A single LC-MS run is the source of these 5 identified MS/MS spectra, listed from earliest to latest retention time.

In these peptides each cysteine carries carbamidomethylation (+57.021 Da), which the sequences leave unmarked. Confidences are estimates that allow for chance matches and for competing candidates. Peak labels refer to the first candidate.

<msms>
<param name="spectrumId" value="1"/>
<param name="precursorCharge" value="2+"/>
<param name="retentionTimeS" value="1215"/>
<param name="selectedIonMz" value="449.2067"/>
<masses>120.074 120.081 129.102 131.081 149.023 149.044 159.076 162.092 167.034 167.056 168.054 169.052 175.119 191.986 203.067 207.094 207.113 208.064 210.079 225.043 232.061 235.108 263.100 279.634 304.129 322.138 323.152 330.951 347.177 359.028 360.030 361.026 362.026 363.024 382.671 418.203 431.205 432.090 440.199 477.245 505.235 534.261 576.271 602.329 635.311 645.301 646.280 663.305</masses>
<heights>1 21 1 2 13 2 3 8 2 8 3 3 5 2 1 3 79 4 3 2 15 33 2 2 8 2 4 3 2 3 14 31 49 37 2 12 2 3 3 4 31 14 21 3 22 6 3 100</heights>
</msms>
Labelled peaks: 175.119 = y1 | 418.203 = y4 | 505.235 = y5 | 576.271 = y6 | 663.305 = y7 | 235.108 = b2 | 322.138 = b3 | 279.634 = y6-H2O++ | 646.280 = y7-NH3 | 323.152 = y7-H2O++ | 304.129 = b3-H2O | 207.113 = a2 | 440.199 = p-H2O++ | 131.081 = internal-SA-CO | 159.076 = internal-SA | 120.081 = immonium F
Candidates, best first:
#1 SFSASGGER (firm)
Modifications: none
Backbone bonds with an ion: 5 of 8
Protein's organism: Homo sapiens
Residues whose order the peaks leave open: S1-F2, G6-E8

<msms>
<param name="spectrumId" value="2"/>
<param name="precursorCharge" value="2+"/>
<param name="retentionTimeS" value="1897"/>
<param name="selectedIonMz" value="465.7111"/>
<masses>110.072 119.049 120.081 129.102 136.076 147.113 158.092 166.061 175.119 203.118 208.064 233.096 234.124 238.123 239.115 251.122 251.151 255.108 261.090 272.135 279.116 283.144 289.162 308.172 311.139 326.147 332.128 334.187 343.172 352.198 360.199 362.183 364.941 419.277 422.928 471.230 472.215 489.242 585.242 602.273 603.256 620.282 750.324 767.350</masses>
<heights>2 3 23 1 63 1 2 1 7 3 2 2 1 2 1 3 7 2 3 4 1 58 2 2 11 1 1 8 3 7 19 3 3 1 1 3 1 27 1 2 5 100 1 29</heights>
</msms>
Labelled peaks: 175.119 = y1 | 289.162 = y2 | 360.199 = y3 | 489.242 = y4 | 620.282 = y5 | 767.350 = y6 | 311.139 = b2 | 158.092 = y1-NH3 | 272.135 = y2-NH3 | 343.172 = y3-NH3 | 471.230 = y4-H2O | 472.215 = y4-NH3 | 602.273 = y5-H2O | 603.256 = y5-NH3 | 750.324 = y6-NH3 | 283.144 = a2 | 233.096 = internal-ME-CO | 251.122 = internal-FM-CO | 261.090 = internal-ME | 279.116 = internal-FM | 332.128 = internal-MEA | 120.081 = immonium F | 136.076 = immonium Y
Candidates, best first:
#1 YFMEANR (firm)
Modifications: none
Backbone bonds with an ion: 6 of 6
Protein's organism: Homo sapiens
Residues whose order the peaks leave open: none

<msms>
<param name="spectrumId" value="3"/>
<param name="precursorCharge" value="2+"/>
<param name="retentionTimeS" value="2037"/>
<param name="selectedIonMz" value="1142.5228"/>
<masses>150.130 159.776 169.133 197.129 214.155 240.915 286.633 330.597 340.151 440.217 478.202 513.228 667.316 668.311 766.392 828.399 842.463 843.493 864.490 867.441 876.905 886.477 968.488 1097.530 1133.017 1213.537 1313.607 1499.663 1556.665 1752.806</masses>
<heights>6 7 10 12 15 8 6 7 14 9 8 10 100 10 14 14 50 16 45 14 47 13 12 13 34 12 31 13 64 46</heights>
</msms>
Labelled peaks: 667.316 = y5 | 766.392 = y6 | 867.441 = y7 | 968.488 = y8 | 1097.530 = y9 | 1313.607 = y11 | 1499.663 = y13 | 1556.665 = y14 | 1752.806 = y16 | 876.905 = y16++ | 340.151 = b3-NH3 | 513.228 = b5-H2O | 214.155 = a2 | 1133.017 = p-H2O++ | 169.133 = internal-PV-CO | 197.129 = internal-PV | 440.217 = internal-PVGGE
Candidates, best first:
#1 QIDSSPVGGETDETTVSQNYR selected as M+1 (good)
Modifications: none
Backbone bonds with an ion: 9 of 20
Protein's organism: Homo sapiens
Residues whose order the peaks leave open: Q1-S5, P6-V7, G9-E10, T11-D12, S17-R21

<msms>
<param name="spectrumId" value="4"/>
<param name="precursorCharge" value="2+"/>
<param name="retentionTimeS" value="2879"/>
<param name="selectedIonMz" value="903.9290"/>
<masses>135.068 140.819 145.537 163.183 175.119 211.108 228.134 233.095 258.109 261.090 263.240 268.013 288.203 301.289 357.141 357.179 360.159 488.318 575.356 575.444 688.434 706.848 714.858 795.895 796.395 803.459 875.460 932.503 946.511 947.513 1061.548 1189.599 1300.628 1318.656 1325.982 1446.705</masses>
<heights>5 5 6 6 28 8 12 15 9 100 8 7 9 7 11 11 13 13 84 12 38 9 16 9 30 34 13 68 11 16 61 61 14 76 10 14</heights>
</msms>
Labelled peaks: 175.119 = y1 | 288.203 = y2 | 488.318 = y4 | 575.356 = y5 | 688.434 = y6 | 803.459 = y7 | 932.503 = y8 | 1061.548 = y9 | 1189.599 = y10 | 1318.656 = y11 | 1446.705 = y12 | 261.090 = b2 | 360.159 = b3 | 1300.628 = y11-H2O | 714.858 = y12-H2O++ | 233.095 = a2 | 228.134 = internal-VQ | 258.109 = internal-QE | 357.179 = internal-EVQ
Candidates, best first:
#1 MEVQEQEEDISSLIR selected as M+1 (good)
Modifications: none
Backbone bonds with an ion: 12 of 14
Protein's organism: Homo sapiens
Residues whose order the peaks leave open: M1-E2, S12-L13

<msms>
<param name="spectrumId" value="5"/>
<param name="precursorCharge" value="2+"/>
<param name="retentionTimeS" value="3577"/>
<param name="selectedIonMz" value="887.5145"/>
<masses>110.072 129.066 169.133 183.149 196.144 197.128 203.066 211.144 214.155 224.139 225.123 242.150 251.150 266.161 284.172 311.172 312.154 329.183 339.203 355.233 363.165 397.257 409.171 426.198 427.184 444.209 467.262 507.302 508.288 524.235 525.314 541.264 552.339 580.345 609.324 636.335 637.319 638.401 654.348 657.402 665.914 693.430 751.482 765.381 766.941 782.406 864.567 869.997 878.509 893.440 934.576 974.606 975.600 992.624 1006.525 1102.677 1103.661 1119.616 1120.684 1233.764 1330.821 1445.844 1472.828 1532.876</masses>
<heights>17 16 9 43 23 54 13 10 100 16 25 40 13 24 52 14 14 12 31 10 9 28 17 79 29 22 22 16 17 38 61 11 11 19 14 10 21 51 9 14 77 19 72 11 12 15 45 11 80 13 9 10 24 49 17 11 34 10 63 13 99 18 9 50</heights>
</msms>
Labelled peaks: 284.172 = y2 | 397.257 = y3 | 525.314 = y4 | 638.401 = y5 | 751.482 = y6 | 864.567 = y7 | 992.624 = y8 | 1120.684 = y9 | 1233.764 = y10 | 1330.821 = y11 | 665.914 = y11++ | 1445.844 = y12 | 1532.876 = y13 | 766.941 = y13++ | 242.150 = b2 | 329.183 = b3 | 444.209 = b4 | 541.264 = b5 | 654.348 = b6 | 782.406 = b7 | 266.161 = y2-H2O | 507.302 = y4-H2O | 508.288 = y4-NH3 | 975.600 = y8-NH3 | 1103.661 = y9-NH3 | 552.339 = y9-NH3++ | 657.402 = y11-NH3++ | 224.139 = b2-H2O | 225.123 = b2-NH3 | 311.172 = b3-H2O | 312.154 = b3-NH3 | 426.198 = b4-H2O | 427.184 = b4-NH3 | 524.235 = b5-NH3 | 636.335 = b6-H2O | 637.319 = b6-NH3 | 765.381 = b7-NH3 | 893.440 = b8-NH3 | 1006.525 = b9-NH3 | 1119.616 = b10-NH3 | 214.155 = a2 | 878.509 = p-H2O++ | 183.149 = internal-PI-CO | 203.066 = internal-SD | 211.144 = internal-PI | 251.150 = internal-LH | 339.203 = internal-PIQ | 355.233 = internal-QIL | 467.262 = internal-PIQQ | 580.345 = internal-PIQQI | 693.430 = internal-PIQQIL | 110.072 = immonium H
Candidates, best first:
#1 QISDPIQQILIQLHK (firm)
Modifications: none
Backbone bonds with an ion: 12 of 14
Protein's organism: Homo sapiens
Residues whose order the peaks leave open: Q1-I2, H14-K15

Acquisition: In terms of species, the sample is from Homo sapiens. Proteins were subjected to digestion with trypsin. Frag. method: HCD.